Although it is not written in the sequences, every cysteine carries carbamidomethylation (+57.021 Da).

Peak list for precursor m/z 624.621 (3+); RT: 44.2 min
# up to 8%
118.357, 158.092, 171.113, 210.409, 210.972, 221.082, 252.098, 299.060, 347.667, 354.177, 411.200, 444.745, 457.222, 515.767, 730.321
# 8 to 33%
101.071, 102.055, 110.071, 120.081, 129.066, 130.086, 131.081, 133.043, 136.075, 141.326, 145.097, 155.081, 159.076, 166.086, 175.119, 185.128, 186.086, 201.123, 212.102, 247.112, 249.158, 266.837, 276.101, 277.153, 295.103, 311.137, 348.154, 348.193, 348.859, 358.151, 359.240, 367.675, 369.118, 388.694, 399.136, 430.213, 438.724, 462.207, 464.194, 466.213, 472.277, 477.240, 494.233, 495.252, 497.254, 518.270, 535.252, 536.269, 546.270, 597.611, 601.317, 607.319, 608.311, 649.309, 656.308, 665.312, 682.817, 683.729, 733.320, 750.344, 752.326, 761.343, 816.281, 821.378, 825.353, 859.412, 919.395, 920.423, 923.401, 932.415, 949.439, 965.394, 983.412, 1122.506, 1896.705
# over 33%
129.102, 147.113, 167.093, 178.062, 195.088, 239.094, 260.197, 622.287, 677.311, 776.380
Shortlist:
1. M[Oxidation]REIMVM[Oxidation]QAQSCDLK (high)
Modifications: oxidation on M1 and oxidation on M7
Theoretical neutral mass: 1870.8409 Da
Matched intensity: 35%
Backbone bonds with an ion: 10 of 14
Neutral mass: 1870.841 Da
Residues whose order the peaks leave open: M1-I4, C12-D13
Marked peaks: 147.11 y1+ | 260.20 y2+ | 535.25 y4+ | 622.29 y5+ | 750.34 y6+ | 821.38 y7+ | 949.44 y8+ | 546.27 b4+ | 677.31 b5+ | 776.38 b6+ | 388.69 b6++ | 462.21 b7++ | 1122.51 b9+ | 129.10 y1-H2O+ | 130.09 y1-NH3+ | 733.32 y6-NH3+ | 932.42 y8-NH3+ | 859.41 b7-CH4SO+ | 101.07 imm(Q) | 102.06 imm(E) | 133.04 imm(C(cam))

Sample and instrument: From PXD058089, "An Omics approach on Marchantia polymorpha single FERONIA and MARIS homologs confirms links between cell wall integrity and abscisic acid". The sample was sourced from Marchantia polymorpha. Conditions of this sample: run type: fraction series; material: thallus with rhizoids; pooled conditions: Tak-1, Tak-2, Mpfer-1, Mpmri-1; extract: strong cation exchange fractionation; fraction: SCX fraction 8. Enzymatic digestion was performed using trypsin. Acquisition details: instrument Q Exactive Plus, fragmentation HCD.